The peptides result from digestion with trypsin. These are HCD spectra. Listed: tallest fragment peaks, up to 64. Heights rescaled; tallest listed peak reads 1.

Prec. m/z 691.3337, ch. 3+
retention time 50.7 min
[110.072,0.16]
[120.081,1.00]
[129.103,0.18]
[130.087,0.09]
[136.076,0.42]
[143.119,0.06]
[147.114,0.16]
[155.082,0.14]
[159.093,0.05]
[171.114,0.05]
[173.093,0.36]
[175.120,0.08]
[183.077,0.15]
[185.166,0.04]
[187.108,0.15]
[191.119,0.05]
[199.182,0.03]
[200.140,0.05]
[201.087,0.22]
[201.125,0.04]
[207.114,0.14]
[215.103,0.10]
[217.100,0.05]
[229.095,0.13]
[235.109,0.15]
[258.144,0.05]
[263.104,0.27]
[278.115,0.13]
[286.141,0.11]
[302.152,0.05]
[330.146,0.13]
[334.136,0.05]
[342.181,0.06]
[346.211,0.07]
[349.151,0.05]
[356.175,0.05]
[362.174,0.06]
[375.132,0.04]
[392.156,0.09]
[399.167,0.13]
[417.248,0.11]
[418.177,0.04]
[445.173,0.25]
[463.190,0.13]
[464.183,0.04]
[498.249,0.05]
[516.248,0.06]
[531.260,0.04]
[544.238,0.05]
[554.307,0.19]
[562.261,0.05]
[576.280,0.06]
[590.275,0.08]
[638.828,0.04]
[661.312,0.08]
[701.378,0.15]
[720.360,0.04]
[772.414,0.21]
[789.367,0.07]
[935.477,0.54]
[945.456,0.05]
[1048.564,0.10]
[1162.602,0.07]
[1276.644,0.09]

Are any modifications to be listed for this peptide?
No modification to report.

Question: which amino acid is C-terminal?
Lysine, i.e. K.

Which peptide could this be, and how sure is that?
1. EAFDVAYNNIYAFHAAQK: 99%

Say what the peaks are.
y1 = 147.114; y3 = 346.211; y4 = 417.248; y5 = 554.307; y6 = 701.378; y7 = 772.414; y8 = 935.477; y9 = 1048.564; y10 = 1162.602; y11 = 1276.644; y11²⁺ = 638.828; y12²⁺ = 720.360; b2 = 201.087; b4 = 463.190; y1-H2O = 129.103; y1-NH3 = 130.087; y2-NH3 = 258.144; b2-H2O = 183.077; b3-H2O = 330.146; b4-H2O = 445.173; b5-H2O = 544.238; a2 = 173.093; VA-CO internal = 143.119; VA internal = 171.114; DV-CO internal = 187.108; AY-CO internal = 207.114; DV internal = 215.103; NN internal = 229.095; AY internal = 235.109; FD internal = 263.104; YN internal = 278.115; DVA internal = 286.141; NNI internal = 342.181; AYN internal = 349.151; AFH internal = 356.175; FDV internal = 362.174; YNN internal = 392.156; immonium H = 110.072; immonium F = 120.081; immonium Y = 136.076

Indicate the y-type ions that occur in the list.
y1, y3, y4, y5, y6, y7, y8, y9, y10, y11 and y12.